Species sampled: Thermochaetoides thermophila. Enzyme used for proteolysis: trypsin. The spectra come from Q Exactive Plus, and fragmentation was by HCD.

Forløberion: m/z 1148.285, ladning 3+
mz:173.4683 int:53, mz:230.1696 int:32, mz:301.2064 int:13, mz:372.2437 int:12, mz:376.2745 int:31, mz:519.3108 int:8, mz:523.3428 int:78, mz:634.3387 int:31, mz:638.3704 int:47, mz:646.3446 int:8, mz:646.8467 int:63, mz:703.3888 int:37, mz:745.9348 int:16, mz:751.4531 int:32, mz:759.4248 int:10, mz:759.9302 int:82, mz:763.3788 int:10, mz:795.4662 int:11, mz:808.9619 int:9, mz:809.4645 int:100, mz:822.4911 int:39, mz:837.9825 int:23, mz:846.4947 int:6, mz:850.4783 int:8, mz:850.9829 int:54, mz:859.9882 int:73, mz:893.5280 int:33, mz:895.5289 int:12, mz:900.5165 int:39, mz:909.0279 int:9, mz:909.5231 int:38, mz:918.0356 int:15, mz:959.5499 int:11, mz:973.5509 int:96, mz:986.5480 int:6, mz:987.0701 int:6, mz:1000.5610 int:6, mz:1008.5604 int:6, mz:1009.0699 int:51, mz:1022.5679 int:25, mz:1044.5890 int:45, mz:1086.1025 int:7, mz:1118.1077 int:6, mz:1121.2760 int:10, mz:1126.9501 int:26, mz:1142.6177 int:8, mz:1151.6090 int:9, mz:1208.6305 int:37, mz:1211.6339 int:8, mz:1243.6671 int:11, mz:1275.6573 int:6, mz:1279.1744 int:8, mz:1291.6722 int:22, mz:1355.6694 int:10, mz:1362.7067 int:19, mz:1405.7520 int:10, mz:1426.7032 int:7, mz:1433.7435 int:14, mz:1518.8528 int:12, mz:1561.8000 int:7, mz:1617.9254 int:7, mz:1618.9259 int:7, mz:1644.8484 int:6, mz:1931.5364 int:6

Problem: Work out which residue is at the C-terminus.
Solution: K, that is, lysine.

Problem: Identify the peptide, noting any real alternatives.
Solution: (+229.16)-AAFDEGK(+229.16)DLLVTVQAAM(+15.99)GEEAAIDFK(+229.16) - 0.99

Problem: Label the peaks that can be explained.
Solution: y1 376.2745 | y2 523.3428 | y3 638.3704 | y4 751.4531 | y5 822.4911 | y6 893.5280 | y7 1022.5679 | y8 1151.6090 | y9 1208.6305 | y10 1355.6694 | y11 1426.7032 | b1 301.2064 | b2 372.2437 | b3 519.3108 | b4 634.3387 | b5 763.3788 | b8++ 646.8467 | b9++ 703.3888 | b10 1518.8528 | b10++ 759.9302 | b11 1617.9254 | b11++ 809.4645 | b12++ 859.9882 | b13++ 909.5231 | b14++ 973.5509 | b15++ 1009.0699 | b16++ 1044.5890 | b17++ 1118.1077 | b20++ 1275.6573 | y10-CH4SO 1291.6722 | y11-CH4SO 1362.7067 | y12-CH4SO 1433.7435 | y13-CH4SO 1561.8000 | b12-H2O++ 850.9829 | b13-H2O++ 900.5165 | b15-NH3++ 1000.5610 | parent-CH4SO+++ 1126.9501 | intact tag 230.1696 | b11 isotope 1618.9259

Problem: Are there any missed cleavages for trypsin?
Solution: The sequence shows 1: after K7.

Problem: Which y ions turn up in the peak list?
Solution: y1, y2, y3, y4, y5, y6, y7, y8, y9, y10 and y11.

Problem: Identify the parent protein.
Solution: Eukaryotic translation initiation factor 5A (CTHT_0029800, G0S8G5, Chaetomium thermophilum), residues 130 to 155.